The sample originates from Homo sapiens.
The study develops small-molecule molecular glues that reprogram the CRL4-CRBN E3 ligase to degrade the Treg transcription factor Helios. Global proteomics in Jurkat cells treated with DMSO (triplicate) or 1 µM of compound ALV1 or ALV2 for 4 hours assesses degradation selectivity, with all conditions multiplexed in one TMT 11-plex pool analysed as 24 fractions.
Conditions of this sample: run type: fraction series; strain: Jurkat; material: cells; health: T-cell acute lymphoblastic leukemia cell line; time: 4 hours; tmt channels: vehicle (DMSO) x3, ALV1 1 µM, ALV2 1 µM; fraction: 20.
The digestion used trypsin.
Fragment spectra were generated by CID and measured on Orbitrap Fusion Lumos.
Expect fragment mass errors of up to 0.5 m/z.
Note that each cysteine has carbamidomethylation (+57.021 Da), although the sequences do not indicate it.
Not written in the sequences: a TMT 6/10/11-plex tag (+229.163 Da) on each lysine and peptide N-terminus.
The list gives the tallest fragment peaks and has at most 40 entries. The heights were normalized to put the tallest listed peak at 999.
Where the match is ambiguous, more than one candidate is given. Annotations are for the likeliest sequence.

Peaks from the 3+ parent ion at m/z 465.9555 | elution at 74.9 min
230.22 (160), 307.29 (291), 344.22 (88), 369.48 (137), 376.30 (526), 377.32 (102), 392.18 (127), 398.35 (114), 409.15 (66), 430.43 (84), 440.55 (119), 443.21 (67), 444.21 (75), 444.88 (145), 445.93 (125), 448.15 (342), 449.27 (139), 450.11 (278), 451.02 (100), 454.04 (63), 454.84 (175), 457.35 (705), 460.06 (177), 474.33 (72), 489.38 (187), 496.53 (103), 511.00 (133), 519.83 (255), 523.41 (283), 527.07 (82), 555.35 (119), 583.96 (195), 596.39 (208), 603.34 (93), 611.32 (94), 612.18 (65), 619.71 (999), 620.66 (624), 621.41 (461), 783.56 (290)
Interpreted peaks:
* 376.30 = y1
* 523.41 = y2
* 783.56 = y4
* 392.18 = y4^2
* 527.07 = y6^2
* 344.22 = b1
* 457.35 = b2
* 307.29 = b3^2
* 511.00 = b6^2
* 596.39 = b3-NH3
* 460.06 = precursor-H2O^3
* 377.32 = y1 isotope
Peptide matches:
1) NLRPYFK	98%
PTMs: only the fixed ones | Theoretical neutral mass: 1394.8440 Da | Error: +0.5 ppm | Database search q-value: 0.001 | Source protein: BBSome complex member BBS1 (BBS1, Q8NFJ9) | Residues: 117-123 | Measured neutral mass: 1394.845 Da